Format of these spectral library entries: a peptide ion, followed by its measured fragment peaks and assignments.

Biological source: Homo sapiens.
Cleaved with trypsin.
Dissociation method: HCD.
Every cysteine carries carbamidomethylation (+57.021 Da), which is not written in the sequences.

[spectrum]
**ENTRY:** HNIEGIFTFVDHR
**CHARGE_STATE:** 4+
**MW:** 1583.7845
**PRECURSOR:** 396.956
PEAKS
110.072 = 137 = imm(H)
120.082 = 583 = imm(F)
130.051 = 49
143.119 = 94
157.109 = 24 = y1-H2O+
158.097 = 31
175.120 = 186 = y1+
176.108 = 294
177.114 = 27
186.093 = 38
200.141 = 25
207.089 = 45
219.151 = 83
221.130 = 362 = int. FT-CO
231.114 = 97 = int. FT-H2O
234.100 = 45 = b2-H2O+
235.084 = 79 = b2-NH3+
249.125 = 122 = int. FT
252.111 = 325 = b2+
277.142 = 29
294.169 = 104 = y2-H2O+
312.180 = 1000 = y2+
337.172 = 50 = y5++
347.185 = 404 = b3-H2O+
365.195 = 232 = b3+
378.183 = 47
387.701 = 35 = y6++
420.164 = 25
427.207 = 117 = y3+
438.175 = 24
494.238 = 43 = b4+
523.265 = 25 = a5+
526.277 = 193 = y4+
533.250 = 73 = b5-H2O+
534.241 = 45
551.261 = 229 = b5+
664.345 = 30 = b6+
673.346 = 243 = y5+
774.394 = 87 = y6+
921.464 = 25 = y7+
Confidence in the match: 99%

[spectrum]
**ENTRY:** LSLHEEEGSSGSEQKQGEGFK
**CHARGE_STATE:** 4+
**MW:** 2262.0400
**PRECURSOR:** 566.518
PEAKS
101.072 = 175 = imm(Q)
102.056 = 225 = imm(E)
110.072 = 217 = imm(H)
120.081 = 476 = imm(F)
129.066 = 292
129.103 = 495 = y1-H2O+
132.081 = 177
136.076 = 591
137.117 = 537
147.113 = 227 = y1+
173.128 = 189 = a2+
185.128 = 171
187.087 = 199
201.124 = 157 = b2+
248.149 = 185
256.175 = 173
260.140 = 1000
288.135 = 563
310.176 = 141
338.183 = 130 = int. SLH
568.351 = 137
597.792 = 244 = y11++
599.242 = 149
641.308 = 278 = y12++
650.621 = 286 = y18+++
665.332 = 126 = y6+
666.333 = 147
704.343 = 225
705.333 = 131
709.353 = 127 = b6+
711.320 = 167
713.334 = 252 = y14++
714.266 = 287
717.326 = 356 = y20+++
727.333 = 150
824.319 = 158
825.310 = 419
842.335 = 940
866.514 = 244
906.899 = 131 = y17++
Confidence in the match: 99%

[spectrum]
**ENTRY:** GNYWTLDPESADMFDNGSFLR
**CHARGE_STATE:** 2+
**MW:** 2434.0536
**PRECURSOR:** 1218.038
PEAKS
120.082 = 42 = imm(F)
136.076 = 144 = imm(Y)
159.092 = 61 = imm(W)
172.072 = 52 = b2+
175.119 = 52 = y1+
288.204 = 36 = y2+
307.142 = 32 = a3+
330.848 = 30
335.137 = 192 = b3+
402.489 = 30
476.198 = 52
477.236 = 38
516.249 = 57 = int. WTLD
517.921 = 33
521.216 = 71 = b4+
562.284 = 43
622.266 = 54 = b5+
656.259 = 41
676.366 = 39
693.366 = 150 = y6+
717.335 = 51 = b6-H2O+
718.328 = 74 = b6-NH3+
735.344 = 53 = b6+
808.396 = 49 = y7+
833.357 = 59 = b7-NH3+
882.430 = 39
938.378 = 42
1038.986 = 41
1086.516 = 208 = y9+
1201.539 = 130 = y10+
1272.603 = 58
1286.701 = 54
1317.588 = 48
1359.589 = 137 = y12+
1585.704 = 1000 = y14+
1700.745 = 334 = y15+
1813.802 = 62 = y16+
1914.855 = 120 = y17+
1915.911 = 62
2408.586 = 49
Confidence in the match: 99%

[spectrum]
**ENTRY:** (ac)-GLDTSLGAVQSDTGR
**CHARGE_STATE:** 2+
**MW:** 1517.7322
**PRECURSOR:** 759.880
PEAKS
120.082 = 448
129.104 = 185
175.120 = 192 = y1+
183.151 = 97
185.094 = 125
185.167 = 466
213.126 = 116 = b2+
213.162 = 520
228.137 = 101 = int. GAV
240.100 = 100
249.125 = 99
299.065 = 236
313.028 = 105
328.153 = 335 = b3+
350.989 = 342
411.190 = 99 = b4-H2O+
447.232 = 118
480.210 = 382
498.227 = 407 = b5-H2O+
535.254 = 104 = y5+
657.810 = 189
663.312 = 300 = y6+
701.371 = 310
762.380 = 314 = y7+
792.503 = 261
800.390 = 751
831.453 = 97
833.414 = 178 = y8+
867.400 = 205
868.402 = 207
890.442 = 1000 = y9+
911.426 = 113
928.449 = 208
967.464 = 103
1003.528 = 271 = y10+
1057.495 = 295
1090.557 = 196 = y11+
1095.555 = 108
1158.544 = 300
1305.608 = 254
Confidence in the match: 99%

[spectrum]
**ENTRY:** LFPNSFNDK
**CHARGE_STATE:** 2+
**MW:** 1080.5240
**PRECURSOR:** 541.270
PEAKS
120.081 = 594 = imm(F)
129.102 = 79 = y1-H2O+
130.086 = 53 = y1-NH3+
136.076 = 84
147.113 = 83 = y1+
167.081 = 51
183.149 = 36
184.108 = 32 = int. PN-CO
202.082 = 56 = int. NS
212.103 = 147 = int. PN
233.164 = 746 = a2+
255.019 = 53
256.003 = 42
261.160 = 125 = b2+
262.139 = 48 = y2+
274.013 = 53
283.144 = 32
284.009 = 170
299.135 = 80 = int. PNS
315.040 = 119
376.182 = 122 = y3+
402.187 = 72 = y7-H2O++
402.680 = 185 = y7-NH3++
411.192 = 718 = y7++
455.966 = 57
496.993 = 88
523.250 = 92 = y4+
560.243 = 40 = int. PNSFN
610.282 = 299 = y5+
612.312 = 43
631.850 = 35
675.272 = 161 = int. PNSFND
676.266 = 39
696.906 = 33
707.298 = 129 = y6-NH3+
724.325 = 387 = y6+
770.375 = 32
803.360 = 58
804.347 = 81 = y7-NH3+
821.377 = 1000 = y7+
Confidence in the match: 99%